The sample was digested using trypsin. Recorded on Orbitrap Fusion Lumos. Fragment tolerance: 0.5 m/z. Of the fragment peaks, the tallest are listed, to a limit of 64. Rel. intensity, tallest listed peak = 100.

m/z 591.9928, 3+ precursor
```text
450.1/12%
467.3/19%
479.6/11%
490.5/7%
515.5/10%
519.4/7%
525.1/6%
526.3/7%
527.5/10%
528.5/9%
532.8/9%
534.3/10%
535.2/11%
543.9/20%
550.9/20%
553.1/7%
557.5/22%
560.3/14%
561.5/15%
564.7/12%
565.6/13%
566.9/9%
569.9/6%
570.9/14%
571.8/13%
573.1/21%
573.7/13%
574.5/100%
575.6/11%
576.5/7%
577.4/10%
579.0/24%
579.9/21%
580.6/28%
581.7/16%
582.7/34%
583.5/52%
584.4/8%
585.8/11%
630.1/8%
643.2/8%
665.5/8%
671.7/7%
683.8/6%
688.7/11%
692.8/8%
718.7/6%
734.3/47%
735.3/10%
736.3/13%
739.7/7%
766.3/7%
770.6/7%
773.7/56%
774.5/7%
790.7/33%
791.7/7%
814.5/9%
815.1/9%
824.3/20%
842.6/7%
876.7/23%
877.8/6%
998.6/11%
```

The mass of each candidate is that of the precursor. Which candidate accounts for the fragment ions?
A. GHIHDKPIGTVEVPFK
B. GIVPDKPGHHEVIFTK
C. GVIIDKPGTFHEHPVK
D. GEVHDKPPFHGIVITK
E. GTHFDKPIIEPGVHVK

Answer: A, GHIHDKPIGTVEVPFK. Matching b and y ions: 14 for A, 6 for B, 4 for C, 3 for D and 3 for E.

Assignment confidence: almost certain
Ions assigned: 490.5 y4, 543.9 y10++, 665.5 y12++, 734.3 y13++, 790.7 y14++, 560.3 b5, 450.1 b8++, 643.2 b12++, 814.5 b15++